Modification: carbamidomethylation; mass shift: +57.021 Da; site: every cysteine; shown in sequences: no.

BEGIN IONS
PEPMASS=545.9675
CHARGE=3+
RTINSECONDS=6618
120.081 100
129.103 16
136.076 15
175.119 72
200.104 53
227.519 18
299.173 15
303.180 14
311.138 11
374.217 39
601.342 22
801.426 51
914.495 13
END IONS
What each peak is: y1 +R = 175.119 | y2 +Q = 303.180 | y3 +A = 374.217 | y5 +NL = 601.342 | y7 +AE = 801.426 | y8 +L = 914.495 | b2 +AQ = 200.104 | b3 +V = 299.173 | internal YF = 311.138 | imm(F) = 120.081 | imm(Y) = 136.076
Peptide: AQVLYFLAENLAQR [0.99]
PTMs: none
Calculated mass: 1634.8780 Da
Share of listed intensity explained: 92%
Backbone bonds with an ion: 8 of 13
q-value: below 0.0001
Protein: Aldehyde dehydrogenase (NAD(+)) (Pden_3898, A1B8X0)
Measured neutral mass: 1634.881 Da

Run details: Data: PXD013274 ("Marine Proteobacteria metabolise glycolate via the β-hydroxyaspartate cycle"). organism=Paracoccus denitrificans PD1222. Sample conditions: strain: PD1222; material: cells; time: mid-exponential phase; extract: SDS lysate, tryptic peptides (SP3). Digested with trypsin. Data were collected on Q Exactive.